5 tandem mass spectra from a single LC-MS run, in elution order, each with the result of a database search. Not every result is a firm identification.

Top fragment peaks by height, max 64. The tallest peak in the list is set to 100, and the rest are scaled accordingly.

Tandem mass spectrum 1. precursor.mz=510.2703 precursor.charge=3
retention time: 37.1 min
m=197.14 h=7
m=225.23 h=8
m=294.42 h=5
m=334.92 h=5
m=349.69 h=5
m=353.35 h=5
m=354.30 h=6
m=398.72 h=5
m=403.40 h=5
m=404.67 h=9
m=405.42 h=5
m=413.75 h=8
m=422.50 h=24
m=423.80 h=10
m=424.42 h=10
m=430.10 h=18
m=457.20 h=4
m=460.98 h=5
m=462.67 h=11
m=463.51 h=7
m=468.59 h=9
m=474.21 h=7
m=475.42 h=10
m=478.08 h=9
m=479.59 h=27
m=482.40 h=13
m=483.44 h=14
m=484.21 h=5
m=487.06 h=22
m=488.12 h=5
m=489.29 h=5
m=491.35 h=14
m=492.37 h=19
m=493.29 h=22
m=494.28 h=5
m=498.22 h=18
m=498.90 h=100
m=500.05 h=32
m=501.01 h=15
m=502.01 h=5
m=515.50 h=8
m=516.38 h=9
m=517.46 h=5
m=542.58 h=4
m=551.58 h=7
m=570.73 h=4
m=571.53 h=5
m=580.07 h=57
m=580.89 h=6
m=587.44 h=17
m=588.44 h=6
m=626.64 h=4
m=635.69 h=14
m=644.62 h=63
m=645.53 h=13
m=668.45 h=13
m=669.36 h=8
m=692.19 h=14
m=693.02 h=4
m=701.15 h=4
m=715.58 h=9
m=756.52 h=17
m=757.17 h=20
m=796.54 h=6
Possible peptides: {"QLEEE[+57.0215]QQALQKK": 0.70, "QLEE[+57.0215]EQQALQKK": 0.05}
These differ only in where the modification sits.
Neutral mass: 1527.789 Da
Peak assignments (top candidate):
m/z 403.40: y3
m/z 422.50: y7++
m/z 430.10: y10+++
m/z 462.67: b7-H2O++
m/z 498.22: b8-H2O++ or y4-H2O
m/z 515.50: y8++
m/z 516.38: y4
m/z 580.07: y9++
m/z 587.44: y5
m/z 588.44: y5 isotope
m/z 644.62: y10++
m/z 692.19: b11++ or y11-H2O++
m/z 715.58: y6

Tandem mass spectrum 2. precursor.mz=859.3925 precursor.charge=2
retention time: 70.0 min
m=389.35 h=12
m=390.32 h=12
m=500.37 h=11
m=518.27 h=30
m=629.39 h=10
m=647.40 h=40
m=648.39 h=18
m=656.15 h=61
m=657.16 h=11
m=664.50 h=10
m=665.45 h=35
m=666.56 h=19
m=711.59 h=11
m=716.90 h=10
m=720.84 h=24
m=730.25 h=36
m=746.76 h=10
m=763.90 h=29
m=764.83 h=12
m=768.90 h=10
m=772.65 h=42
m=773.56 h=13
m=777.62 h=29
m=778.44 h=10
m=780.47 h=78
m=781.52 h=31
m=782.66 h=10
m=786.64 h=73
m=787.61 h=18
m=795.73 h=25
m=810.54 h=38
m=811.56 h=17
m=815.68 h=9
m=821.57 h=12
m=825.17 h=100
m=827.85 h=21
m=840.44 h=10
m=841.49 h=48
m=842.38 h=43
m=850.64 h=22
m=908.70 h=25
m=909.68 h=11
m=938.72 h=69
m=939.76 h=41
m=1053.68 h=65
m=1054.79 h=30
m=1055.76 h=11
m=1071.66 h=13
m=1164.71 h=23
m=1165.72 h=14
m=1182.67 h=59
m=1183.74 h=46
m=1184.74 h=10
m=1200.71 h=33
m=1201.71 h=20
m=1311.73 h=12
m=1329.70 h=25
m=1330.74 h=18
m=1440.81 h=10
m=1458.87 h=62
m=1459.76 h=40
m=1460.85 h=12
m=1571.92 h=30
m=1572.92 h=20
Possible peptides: {"[+27.9949]-YSEKEDKYEEEIK": 0.85}
Modifications: formylation on the N-terminus | Elemental formula: C75H112N16O30 | Monoisotopic mass: 1716.7730 Da | Neutral mass: 1716.770 Da
Peak assignments:
m/z 389.35: y3
m/z 390.32: b3-H2O
m/z 500.37: y4-H2O
m/z 629.39: y5-H2O
m/z 647.40: y5 or b5-H2O
m/z 656.15: y10++
m/z 665.45: b5
m/z 666.56: b5 isotope
m/z 730.25: b11++
m/z 780.47: b6
m/z 781.52: b6 isotope
m/z 786.64: b12++
m/z 810.54: y6
m/z 811.56: y6 isotope
m/z 850.64: p-H2O++
m/z 908.70: b7
m/z 909.68: b7 isotope
m/z 938.72: y7
m/z 939.76: y7 isotope
m/z 1053.68: y8
m/z 1054.79: y8 isotope
m/z 1071.66: b8
m/z 1164.71: y9-H2O
m/z 1182.67: y9
m/z 1183.74: y9 isotope
m/z 1200.71: b9
m/z 1201.71: b9 isotope
m/z 1311.73: b10-H2O
m/z 1329.70: b10
m/z 1330.74: b10 isotope
m/z 1440.81: b11-H2O
m/z 1458.87: b11
m/z 1459.76: b11 isotope
m/z 1571.92: b12
m/z 1572.92: b12 isotope

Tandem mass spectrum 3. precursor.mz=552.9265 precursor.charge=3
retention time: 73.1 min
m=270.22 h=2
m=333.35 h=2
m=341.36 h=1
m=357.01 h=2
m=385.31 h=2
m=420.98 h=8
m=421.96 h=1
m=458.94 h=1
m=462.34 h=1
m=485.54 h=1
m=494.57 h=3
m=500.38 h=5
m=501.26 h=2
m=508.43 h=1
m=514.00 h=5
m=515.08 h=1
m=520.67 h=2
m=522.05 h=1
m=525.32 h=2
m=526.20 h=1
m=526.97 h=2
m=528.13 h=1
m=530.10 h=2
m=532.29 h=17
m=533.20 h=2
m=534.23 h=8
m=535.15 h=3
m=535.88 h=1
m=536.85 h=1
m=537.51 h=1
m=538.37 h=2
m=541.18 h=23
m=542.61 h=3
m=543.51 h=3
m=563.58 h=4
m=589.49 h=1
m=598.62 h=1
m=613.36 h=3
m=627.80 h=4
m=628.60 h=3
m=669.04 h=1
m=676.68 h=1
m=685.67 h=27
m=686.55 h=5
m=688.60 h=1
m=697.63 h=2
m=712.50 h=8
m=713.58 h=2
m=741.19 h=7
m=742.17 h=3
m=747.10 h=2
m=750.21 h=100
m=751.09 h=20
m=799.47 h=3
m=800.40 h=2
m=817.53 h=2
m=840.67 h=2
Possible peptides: unknown
Neutral mass: 1655.758 Da

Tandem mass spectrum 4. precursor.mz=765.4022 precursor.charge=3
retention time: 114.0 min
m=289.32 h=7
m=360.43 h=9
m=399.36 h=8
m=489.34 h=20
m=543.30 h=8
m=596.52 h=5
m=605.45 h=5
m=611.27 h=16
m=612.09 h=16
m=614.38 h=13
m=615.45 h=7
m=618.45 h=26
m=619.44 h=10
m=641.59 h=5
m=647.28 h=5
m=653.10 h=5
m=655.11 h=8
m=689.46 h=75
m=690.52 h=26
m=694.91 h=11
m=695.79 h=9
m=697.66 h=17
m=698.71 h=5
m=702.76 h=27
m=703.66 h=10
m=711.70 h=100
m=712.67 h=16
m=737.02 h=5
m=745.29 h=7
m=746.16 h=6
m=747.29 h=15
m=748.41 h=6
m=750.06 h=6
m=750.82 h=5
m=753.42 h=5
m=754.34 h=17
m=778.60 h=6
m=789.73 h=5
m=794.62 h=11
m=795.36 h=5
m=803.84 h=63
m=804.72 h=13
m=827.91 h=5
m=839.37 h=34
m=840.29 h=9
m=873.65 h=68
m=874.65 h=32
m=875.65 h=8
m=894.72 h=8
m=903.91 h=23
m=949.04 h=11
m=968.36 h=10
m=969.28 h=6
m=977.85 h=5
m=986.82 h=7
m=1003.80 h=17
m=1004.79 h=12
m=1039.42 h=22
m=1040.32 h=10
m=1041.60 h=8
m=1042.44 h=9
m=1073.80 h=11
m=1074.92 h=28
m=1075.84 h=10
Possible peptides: {"VLE[+57.0215]ELHKAEDSLLAAEEAAAK": 0.35, "[+57.0215]-VLEELHKAEDSLLAAEEAAAK": 0.30, "VLEE[+57.0215]LHKAEDSLLAAEEAAAK": 0.15, "VLEELH[+57.0215]KAEDSLLAAEEAAAK": 0.05}
These differ only in where the modification sits.
Neutral mass: 2293.185 Da
Peak assignments (top candidate):
m/z 289.32: y3
m/z 360.43: y4
m/z 399.36: b3
m/z 489.34: y5
m/z 611.27: b10++
m/z 618.45: y6
m/z 619.44: y6 isotope
m/z 641.59: b5
m/z 655.11: b11++
m/z 689.46: y7
m/z 690.52: y7 isotope
m/z 694.91: y14++ or y19+++
m/z 711.70: b12++
m/z 750.06: y15-H2O++
m/z 778.60: b6
m/z 794.62: b14-H2O++
m/z 803.84: b14++
m/z 839.37: b15++
m/z 873.65: y9
m/z 874.65: y9 isotope
m/z 894.72: b16-H2O++
m/z 903.91: b16++
m/z 968.36: b17++
m/z 986.82: y10
m/z 1003.80: b18++
m/z 1039.42: b19++
m/z 1041.60: y19++
m/z 1073.80: y11
m/z 1074.92: b20++

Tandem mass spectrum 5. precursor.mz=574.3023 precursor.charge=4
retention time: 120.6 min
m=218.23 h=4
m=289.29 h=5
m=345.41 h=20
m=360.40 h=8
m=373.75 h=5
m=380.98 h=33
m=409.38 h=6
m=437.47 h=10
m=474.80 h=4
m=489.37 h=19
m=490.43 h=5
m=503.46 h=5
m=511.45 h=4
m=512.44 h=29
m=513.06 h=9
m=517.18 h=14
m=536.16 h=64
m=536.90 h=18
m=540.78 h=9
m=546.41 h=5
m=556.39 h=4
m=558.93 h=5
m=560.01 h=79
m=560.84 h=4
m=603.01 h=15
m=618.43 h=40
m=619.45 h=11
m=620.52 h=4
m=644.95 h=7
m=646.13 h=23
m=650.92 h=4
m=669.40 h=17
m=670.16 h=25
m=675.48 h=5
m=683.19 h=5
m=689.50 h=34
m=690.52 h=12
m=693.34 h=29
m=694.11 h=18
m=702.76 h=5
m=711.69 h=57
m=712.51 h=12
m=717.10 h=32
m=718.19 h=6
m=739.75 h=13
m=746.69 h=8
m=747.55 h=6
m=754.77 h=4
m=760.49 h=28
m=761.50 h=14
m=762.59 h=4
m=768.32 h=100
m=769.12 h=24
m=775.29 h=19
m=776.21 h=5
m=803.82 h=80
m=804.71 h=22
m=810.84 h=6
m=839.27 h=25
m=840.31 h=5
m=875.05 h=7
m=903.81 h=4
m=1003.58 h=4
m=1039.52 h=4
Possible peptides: {"VLE[+57.0215]ELHKAEDSLLAAEEAAAK": 0.15, "VLEE[+57.0215]LHKAEDSLLAAEEAAAK": 0.15, "VLEELHKAED[+57.0215]SLLAAEEAAAK": 0.15, "VLEELHKAE[+57.0215]DSLLAAEEAAAK": 0.10}
These differ only in where the modification sits.
Neutral mass: 2293.180 Da
Peak assignments (top candidate):
m/z 218.23: y2
m/z 289.29: y3
m/z 345.41: y7++
m/z 360.40: y4
m/z 380.98: y8++
m/z 489.37: y5
m/z 490.43: y5 isotope
m/z 512.44: b13+++
m/z 536.16: b14+++
m/z 560.01: b15+++
m/z 618.43: y6
m/z 619.45: y6 isotope
m/z 646.13: b11-H2O++ or b17+++
m/z 689.50: y7
m/z 690.52: y7 isotope
m/z 693.34: b19+++
m/z 711.69: b12++
m/z 717.10: b20+++
m/z 760.49: y8
m/z 761.50: y8 isotope
m/z 768.32: b13++
m/z 803.82: b14++
m/z 839.27: b15++
m/z 903.81: b16++
m/z 1003.58: b18++

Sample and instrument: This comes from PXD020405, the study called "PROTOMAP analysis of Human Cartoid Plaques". The sample originates from Homo sapiens. Recorded for this sample: material: carotid atherosclerotic plaque tissue; clinical group: carotid atherosclerosis; method: SDS-PAGE in-gel tryptic digest, label-free LC-MS/MS; fraction: gel band 14. The protease here was trypsin. Fragmentation by CID. Low-resolution MS/MS; allow 0.5 m/z on fragment masses.